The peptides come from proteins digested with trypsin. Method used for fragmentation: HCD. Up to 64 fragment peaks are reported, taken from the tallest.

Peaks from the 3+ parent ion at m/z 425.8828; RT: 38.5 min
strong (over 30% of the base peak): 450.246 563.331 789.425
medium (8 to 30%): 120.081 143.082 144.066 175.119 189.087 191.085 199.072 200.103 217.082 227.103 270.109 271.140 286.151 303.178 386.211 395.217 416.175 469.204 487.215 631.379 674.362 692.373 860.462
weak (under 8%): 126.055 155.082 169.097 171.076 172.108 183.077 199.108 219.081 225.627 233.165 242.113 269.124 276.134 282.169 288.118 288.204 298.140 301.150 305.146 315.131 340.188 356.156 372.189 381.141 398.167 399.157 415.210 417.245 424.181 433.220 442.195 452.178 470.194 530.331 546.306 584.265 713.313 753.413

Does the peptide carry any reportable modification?
The answer is no.

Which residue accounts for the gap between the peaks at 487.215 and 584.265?
The separation is 97.050, consistent with proline (P) at residue mass 97.053.

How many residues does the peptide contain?
11 residues long.

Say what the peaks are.
mz,ion
175.12,y1 +R
303.18,y2 +Q
450.25,y3 +F
225.63,y3++
563.33,y4 +I
282.17,y4++
692.37,y5 +E
789.43,y6 +P
395.22,y6++
860.46,y7 +A
217.08,b2 +DT
288.12,b3 +A
416.18,b4 +Q
487.22,b5 +A
584.27,b6 +P
713.31,b7 +E
286.15,y2-NH3
433.22,y3-NH3
546.31,y4-NH3
674.36,y5-H2O
386.21,y6-H2O++
199.07,b2-H2O
270.11,b3-H2O
398.17,b4-H2O
469.20,b5-H2O
189.09,a2
169.10,AP internal
172.11,AQ-CO internal
199.11,PE-CO internal
200.10,AQ internal
227.10,PE internal
271.14,AQA internal
276.13,FQ internal
298.14,APE internal
301.15,TAQ internal
340.19,PEI internal
372.19,TAQA internal
120.08,imm F

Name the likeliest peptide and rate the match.
DTAQAPEIFQR
Probability: 0.99

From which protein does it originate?
Dickkopf-related protein 4 (DKK4, Q9UBT3), residues 183 to 193.

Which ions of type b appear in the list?
b2, b3, b4, b5, b6 and b7.